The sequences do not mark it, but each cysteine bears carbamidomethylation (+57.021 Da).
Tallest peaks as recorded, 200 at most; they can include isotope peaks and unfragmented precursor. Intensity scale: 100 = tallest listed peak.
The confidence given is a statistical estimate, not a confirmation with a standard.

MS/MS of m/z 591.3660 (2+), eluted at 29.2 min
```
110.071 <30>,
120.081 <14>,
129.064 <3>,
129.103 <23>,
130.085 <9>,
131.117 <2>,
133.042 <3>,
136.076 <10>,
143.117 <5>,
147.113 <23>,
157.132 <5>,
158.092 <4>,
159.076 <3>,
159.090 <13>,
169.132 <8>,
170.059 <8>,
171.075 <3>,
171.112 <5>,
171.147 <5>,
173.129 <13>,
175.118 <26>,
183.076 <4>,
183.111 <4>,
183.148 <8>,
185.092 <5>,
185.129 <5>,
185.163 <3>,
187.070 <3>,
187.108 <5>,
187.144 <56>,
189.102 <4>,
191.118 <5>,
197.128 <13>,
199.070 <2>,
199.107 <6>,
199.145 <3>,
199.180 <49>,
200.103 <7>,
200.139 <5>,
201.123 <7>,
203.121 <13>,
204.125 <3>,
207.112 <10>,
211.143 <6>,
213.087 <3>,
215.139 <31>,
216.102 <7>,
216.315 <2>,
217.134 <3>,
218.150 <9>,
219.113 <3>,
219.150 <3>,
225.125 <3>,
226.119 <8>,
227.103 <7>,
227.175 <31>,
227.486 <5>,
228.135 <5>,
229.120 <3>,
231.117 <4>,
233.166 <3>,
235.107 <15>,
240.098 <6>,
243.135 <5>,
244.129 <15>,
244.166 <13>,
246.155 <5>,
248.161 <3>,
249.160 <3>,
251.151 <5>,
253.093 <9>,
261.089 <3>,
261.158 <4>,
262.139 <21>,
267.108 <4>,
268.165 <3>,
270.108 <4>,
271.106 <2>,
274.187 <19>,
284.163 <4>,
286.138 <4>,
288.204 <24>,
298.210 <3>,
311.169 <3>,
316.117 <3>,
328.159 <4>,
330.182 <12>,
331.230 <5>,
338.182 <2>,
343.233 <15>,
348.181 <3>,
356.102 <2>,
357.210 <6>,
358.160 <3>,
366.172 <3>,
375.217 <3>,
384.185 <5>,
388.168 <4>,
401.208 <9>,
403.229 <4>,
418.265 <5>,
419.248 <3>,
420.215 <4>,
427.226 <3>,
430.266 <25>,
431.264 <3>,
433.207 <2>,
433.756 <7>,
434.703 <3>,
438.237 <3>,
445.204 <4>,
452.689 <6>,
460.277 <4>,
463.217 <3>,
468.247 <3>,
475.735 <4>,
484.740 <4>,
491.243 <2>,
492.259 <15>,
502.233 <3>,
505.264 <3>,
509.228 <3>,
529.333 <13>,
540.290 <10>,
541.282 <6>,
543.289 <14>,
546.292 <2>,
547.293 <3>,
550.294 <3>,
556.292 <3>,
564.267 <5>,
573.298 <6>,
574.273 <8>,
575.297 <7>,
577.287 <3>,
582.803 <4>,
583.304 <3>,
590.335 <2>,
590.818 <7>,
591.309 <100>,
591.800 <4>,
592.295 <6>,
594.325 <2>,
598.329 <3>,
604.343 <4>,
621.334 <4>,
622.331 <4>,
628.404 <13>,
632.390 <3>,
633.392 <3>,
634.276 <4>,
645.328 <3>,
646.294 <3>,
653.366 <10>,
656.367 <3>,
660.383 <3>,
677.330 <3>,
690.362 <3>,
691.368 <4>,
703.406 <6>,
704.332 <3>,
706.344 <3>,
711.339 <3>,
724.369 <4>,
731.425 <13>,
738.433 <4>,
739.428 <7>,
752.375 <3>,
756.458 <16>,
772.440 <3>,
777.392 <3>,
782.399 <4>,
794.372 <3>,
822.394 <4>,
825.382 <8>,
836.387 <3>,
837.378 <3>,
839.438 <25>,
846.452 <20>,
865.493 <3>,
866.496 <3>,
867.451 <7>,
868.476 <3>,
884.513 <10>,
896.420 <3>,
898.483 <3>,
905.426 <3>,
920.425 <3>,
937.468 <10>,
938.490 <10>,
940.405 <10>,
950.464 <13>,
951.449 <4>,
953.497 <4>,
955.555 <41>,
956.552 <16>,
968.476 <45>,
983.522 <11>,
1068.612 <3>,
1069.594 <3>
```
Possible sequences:
#1 LLAQQVVSPVK 0.99
Calculated mass: 1180.7180 Da
Precursor error: -0.4 ppm
Matched intensity: 19%
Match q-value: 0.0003
Protein's organism: Bos taurus
Residues whose order the peaks leave open: P9-V10
What each peak is: 147.113 = y1+ | 343.233 = y3+ | 430.266 = y4+ | 529.333 = y5+ | 628.404 = y6+ | 756.458 = y7+ | 884.513 = y8+ | 955.555 = y9+ | 227.175 = b2+ | 298.210 = b3+ | 129.103 = y1-H2O+ | 130.085 = y1-NH3+ | 739.428 = y7-NH3+ | 433.756 = y8-H2O++ | 199.180 = a2+ | 328.159 = internal AQQ | 956.552 = y9+ M+1
Looks chimeric with: TLEGELHDLR, charge 2, m/z 591.81; its peaks: 175.118 = y1+ | 215.139 = b2+ | 288.204 = y2+ | 403.229 = y3+ | 540.290 = y4+ | 839.438 = y7+ | 968.476 = y8+

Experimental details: Origin (species): Bos taurus. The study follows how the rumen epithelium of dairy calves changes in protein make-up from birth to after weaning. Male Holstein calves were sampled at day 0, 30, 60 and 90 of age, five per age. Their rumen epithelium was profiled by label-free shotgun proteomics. The sample: strain: Holstein; material: rumen epithelium. Proteolytic enzyme: trypsin. Measured on Q Exactive HF (HCD).